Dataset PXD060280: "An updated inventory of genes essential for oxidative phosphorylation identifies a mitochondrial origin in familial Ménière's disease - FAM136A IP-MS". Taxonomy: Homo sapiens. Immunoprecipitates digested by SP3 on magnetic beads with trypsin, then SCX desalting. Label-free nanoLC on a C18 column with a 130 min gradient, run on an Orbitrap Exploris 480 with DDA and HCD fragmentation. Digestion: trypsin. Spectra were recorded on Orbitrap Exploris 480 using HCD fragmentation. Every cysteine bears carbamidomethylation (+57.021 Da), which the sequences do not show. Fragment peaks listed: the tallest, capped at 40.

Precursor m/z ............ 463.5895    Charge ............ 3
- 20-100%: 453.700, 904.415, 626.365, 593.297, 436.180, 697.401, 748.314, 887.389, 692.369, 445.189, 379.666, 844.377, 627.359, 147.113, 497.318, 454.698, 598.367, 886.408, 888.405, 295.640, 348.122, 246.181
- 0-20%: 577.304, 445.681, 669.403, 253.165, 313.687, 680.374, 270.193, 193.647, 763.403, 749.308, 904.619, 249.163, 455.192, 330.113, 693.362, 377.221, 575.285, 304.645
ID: LRVQEAVESMVK (99%)
Molecular formula: C59H105N17O19S; Precursor error: -1.9 ppm; Bonds covered: 8 of 11; Protein: Protein FAM136A (FAM136A, Q96C01); Position in protein: 7-18; Specificity: one end was not made by the enzyme
Matched peaks: 147.113 -> y1+; 246.181 -> y2+; 249.163 -> b4++; 253.165 -> b2-NH3+; 270.193 -> b2+; 313.687 -> b5++; 330.113 -> ESM-H2O internal; 348.122 -> ESM internal; 377.221 -> y3+; 497.318 -> b4+; 575.285 -> y5-H2O+; 593.297 -> y5+; 598.367 -> a5+; 626.365 -> b5+; 669.403 -> a6+; 680.374 -> b6-NH3+; 692.369 -> y6+; 697.401 -> b6+; 763.403 -> y7+